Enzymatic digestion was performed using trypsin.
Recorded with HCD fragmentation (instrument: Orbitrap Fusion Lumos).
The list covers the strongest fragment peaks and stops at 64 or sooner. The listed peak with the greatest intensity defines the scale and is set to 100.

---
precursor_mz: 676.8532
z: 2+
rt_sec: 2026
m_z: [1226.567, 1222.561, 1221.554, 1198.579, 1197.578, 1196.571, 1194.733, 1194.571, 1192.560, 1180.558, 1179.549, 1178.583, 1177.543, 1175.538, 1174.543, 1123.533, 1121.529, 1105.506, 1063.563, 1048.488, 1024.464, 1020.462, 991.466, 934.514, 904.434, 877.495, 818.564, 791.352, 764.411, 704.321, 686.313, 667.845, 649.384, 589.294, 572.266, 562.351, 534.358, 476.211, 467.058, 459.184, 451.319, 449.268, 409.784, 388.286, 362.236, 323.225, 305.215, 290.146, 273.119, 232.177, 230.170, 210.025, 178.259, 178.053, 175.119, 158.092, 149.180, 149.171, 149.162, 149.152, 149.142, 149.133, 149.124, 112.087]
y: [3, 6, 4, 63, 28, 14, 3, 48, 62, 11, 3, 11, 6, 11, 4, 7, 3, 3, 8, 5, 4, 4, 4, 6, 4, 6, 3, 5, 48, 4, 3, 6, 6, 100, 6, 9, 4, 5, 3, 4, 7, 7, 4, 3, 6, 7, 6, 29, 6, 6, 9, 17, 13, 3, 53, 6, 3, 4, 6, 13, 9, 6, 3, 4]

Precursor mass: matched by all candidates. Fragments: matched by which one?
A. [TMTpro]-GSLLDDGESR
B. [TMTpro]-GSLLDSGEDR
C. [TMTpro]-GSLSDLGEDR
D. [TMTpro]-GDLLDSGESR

Answer: C

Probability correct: 99%
Fragment assignments: y1+ = 175.119 | y2+ = 290.146 | y4+ = 476.211 | y5+ = 589.294 | y6+ = 704.321 | y7+ = 791.352 | y8+ = 904.434 | y9+ = 991.466 | b1+ = 362.236 | b2+ = 449.268 | b3+ = 562.351 | b4+ = 649.384 | b5+ = 764.411 | b6+ = 877.495 | b7+ = 934.514 | b8+ = 1063.563 | b9+ = 1178.583 | y1-NH3+ = 158.092 | y2-NH3+ = 273.119 | y4-NH3+ = 459.184 | y5-NH3+ = 572.266 | y6-H2O+ = 686.313 | a3+ = 534.358 | parent-H2O++ = 667.845 | imm R-NH3 = 112.087 | intact tag = 305.215